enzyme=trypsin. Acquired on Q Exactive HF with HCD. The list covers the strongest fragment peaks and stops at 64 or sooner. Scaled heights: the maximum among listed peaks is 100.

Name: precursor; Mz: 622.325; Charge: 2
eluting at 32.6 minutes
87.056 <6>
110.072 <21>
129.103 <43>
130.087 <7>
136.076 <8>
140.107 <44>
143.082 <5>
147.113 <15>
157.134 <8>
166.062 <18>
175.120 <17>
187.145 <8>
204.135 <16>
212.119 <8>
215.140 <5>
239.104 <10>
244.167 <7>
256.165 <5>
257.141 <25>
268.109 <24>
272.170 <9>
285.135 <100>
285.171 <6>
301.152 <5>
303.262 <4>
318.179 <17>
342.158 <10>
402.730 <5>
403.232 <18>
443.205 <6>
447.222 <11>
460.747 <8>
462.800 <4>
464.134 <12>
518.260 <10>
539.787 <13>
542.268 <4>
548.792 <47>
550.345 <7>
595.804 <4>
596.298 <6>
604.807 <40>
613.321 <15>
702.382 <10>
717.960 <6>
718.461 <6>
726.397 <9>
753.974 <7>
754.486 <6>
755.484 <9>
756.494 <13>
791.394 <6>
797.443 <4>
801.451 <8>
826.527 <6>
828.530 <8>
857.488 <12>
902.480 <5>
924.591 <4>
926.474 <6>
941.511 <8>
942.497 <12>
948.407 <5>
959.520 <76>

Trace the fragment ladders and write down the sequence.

The precursor appears at m/z 622.325 with charge 2+; its neutral mass is 1242.635 Da.

y ions read from the C-terminal end; the starting point is water plus a proton (19.018):
y1 147.113: +128.095 = K
y2 204.135: +57.022 = G
y3 318.179: +114.044 = N
y4 447.222: +129.043 = E
y5 518.260: +71.038 = A
y? 702.382: +184.122 = maybe A + L/I; order not shown
y? 801.451: +99.069 = V
y? 959.520: +158.069 = maybe A + S, or G + T; order not shown
Spacing between the final y ion and MH+: 284.12 = maybe F + H; order not shown

For the b series, read from the N-terminus and start from a proton (1.007):
b2 285.135: +284.128 = maybe F + H; order not shown
b3 342.158: +57.023 = G
b4 443.205: +101.047 = T
b? 726.397: +283.192 = an unresolved gap
b? 926.474: +200.077 = maybe A + E, or C + P; order not shown
Gap between the last b ion and the whole peptide (MH+, less water): 299.16 = maybe L/I + W; order not shown

Partial sequence: (284.128 Da)GTV(184.122 Da)AENGK.

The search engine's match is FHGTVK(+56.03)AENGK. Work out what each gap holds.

FH weighs 284.127, for the gap of 284.128.
K(+56.03) weighs 184.121, for the gap of 184.122.
Peptide mass: 1242.636 Da (calculated).

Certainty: strong, 90%
Peaks accounted for: b2 = 285.135; y9 = 959.520; y10^2+ = 548.792; y1-H2O = 129.103; a2 = 257.141; imm(H) = 110.072; y3 = 318.179; y2 = 204.135; y1 = 147.113; p-H2O^2+ = 613.321; y10-H2O^2+ = 539.787; y9-NH3 = 942.497; y4 = 447.222; b3 = 342.158; y6 = 702.382; y5 = 518.260; b6 = 726.397; y9-H2O = 941.511; y7 = 801.451; y1-NH3 = 130.087; b8 = 926.474; b4 = 443.205; imm(N) = 87.056; int. K(+56.03)A = 256.165; y3-NH3 = 301.152